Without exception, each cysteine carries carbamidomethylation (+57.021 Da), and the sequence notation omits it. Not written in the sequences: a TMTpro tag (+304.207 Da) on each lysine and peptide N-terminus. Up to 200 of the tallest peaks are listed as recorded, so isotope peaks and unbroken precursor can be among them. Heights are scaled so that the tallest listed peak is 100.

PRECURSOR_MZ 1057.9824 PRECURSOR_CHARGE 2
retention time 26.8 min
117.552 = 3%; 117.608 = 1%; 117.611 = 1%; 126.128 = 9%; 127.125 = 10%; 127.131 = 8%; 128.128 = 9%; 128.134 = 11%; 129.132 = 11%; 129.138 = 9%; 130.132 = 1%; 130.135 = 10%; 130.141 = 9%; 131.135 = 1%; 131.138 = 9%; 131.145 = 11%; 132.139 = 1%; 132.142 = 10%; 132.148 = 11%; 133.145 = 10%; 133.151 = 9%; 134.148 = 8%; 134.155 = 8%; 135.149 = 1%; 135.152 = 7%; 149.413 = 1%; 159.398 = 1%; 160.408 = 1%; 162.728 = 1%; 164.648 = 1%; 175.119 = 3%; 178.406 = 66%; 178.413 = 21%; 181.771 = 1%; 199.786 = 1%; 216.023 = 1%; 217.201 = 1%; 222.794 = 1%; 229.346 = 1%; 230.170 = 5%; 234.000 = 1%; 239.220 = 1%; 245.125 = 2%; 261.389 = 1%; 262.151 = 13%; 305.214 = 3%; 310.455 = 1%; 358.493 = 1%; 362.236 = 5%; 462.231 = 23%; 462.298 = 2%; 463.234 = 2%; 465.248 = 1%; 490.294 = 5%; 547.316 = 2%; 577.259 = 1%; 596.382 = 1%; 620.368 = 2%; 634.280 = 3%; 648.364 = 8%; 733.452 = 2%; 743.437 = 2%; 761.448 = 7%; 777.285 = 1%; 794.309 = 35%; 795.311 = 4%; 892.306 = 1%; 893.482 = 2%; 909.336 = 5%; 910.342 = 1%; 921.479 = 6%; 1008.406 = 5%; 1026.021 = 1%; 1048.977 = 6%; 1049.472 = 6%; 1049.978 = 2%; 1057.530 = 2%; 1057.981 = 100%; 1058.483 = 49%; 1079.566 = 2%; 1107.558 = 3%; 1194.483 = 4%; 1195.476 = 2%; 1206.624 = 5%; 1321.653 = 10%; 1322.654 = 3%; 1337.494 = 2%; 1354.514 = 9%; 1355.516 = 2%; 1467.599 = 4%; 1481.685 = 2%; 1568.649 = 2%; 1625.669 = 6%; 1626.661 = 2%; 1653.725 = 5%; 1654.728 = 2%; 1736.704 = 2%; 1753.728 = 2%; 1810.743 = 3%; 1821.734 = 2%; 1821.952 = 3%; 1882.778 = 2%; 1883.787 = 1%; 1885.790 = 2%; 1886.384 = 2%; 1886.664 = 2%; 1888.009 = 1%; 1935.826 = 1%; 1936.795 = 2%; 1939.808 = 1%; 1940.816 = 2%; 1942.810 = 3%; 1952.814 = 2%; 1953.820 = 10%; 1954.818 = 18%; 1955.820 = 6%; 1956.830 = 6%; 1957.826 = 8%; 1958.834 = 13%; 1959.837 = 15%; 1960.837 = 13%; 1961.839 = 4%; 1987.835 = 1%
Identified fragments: y1 +R at 175.119, y2 +S at 262.151, y4 +AE at 462.231, y5 +D at 577.259, y6 +G at 634.280, y7 +C at 794.309, y8 +D at 909.336, y9 +V at 1008.406, y10 +W at 1194.483, y11 +C at 1354.514, y12 +I at 1467.599, y13 +T at 1568.649, y14 +G at 1625.669, y15 +Q at 1753.728, b1 +G at 362.236, b2 +Q at 490.294, b3 +G at 547.316, b4 +T at 648.364, b5 +I at 761.448, b6 +C at 921.479, b7 +W at 1107.558, b8 +V at 1206.624, b9 +D at 1321.653, b10 +C at 1481.685, b12 +GD at 1653.725, y2-NH3 at 245.125, y7-NH3 at 777.285, y8-NH3 at 892.306, y11-NH3 at 1337.494, y15-NH3 at 1736.704, b5-H2O at 743.437, a2 at 462.298, a4 at 620.368, a5 at 733.452, a6 at 893.482, a7 at 1079.566, parent-H2O++ at 1048.977, parent++ at 1057.981, cleaved tag at 305.214, reporter at 126.128, reporter at 127.125, reporter at 127.131, reporter at 128.128, reporter at 128.134, reporter at 129.132, reporter at 129.138, reporter at 130.132, reporter at 130.135, reporter at 130.141, reporter at 131.135, reporter at 131.138, reporter at 131.145, reporter at 132.139, reporter at 132.142, reporter at 132.148, reporter at 133.145, reporter at 133.151, reporter at 134.148, reporter at 134.155, reporter at 135.149, reporter at 135.152, y4 isotope at 463.234, y7 isotope at 795.311, y8 isotope at 910.342, parent-H2O++ isotope at 1049.472, parent-H2O++ 2nd isotope at 1049.978, parent++ isotope at 1058.483, y10 isotope at 1195.476, b9 isotope at 1322.654, y11 isotope at 1355.516, y14 isotope at 1626.661, b12 isotope at 1654.728
Candidates:
1) GQGTICWVDCGDAESR (99%)
Mods: only the fixed ones
Chemical formula: C80[13C]7H136N24[15N]2O31S2
Calculated mass: 2113.9482 Da
Share of listed intensity explained: 69%
Bonds covered: 14 of 15
Taxon: Homo sapiens

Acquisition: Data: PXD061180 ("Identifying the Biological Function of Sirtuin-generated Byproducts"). In terms of species, the sample is from Homo sapiens. For digestion, trypsin was used. Fragmentation was carried out by HCD, with Orbitrap Fusion Lumos as the instrument.